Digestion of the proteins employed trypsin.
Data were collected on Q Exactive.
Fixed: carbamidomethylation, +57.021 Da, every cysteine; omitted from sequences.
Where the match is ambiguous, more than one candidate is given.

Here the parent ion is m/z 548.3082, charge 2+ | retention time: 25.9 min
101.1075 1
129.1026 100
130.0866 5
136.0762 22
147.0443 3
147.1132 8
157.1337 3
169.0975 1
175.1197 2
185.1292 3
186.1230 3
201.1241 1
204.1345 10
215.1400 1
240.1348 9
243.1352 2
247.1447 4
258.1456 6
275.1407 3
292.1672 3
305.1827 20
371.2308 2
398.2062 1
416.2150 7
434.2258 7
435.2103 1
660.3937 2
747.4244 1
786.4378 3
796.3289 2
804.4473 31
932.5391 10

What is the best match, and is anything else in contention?
YKGSLLETGK [0.99]

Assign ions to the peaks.
101.1075 = immonium K; 129.1026 = y1-H2O+; 130.0866 = y1-NH3+; 136.0762 = immonium Y; 147.1132 = y1+; 186.1230 = y2-H2O+; 201.1241 = internal SL; 204.1345 = y2+; 215.1400 = internal LE-CO; 240.1348 = internal GSL-H2O; 243.1352 = internal LE; 258.1456 = internal GSL; 275.1407 = b2-NH3+; 292.1672 = b2+; 305.1827 = y3+; 371.2308 = internal GSLL; 416.2150 = y4-H2O+; 434.2258 = y4+; 660.3937 = y6+; 747.4244 = y7+; 786.4378 = y8-H2O+; 804.4473 = y8+; 932.5391 = y9+

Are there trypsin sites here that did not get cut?
1, on the C-terminal side of K2.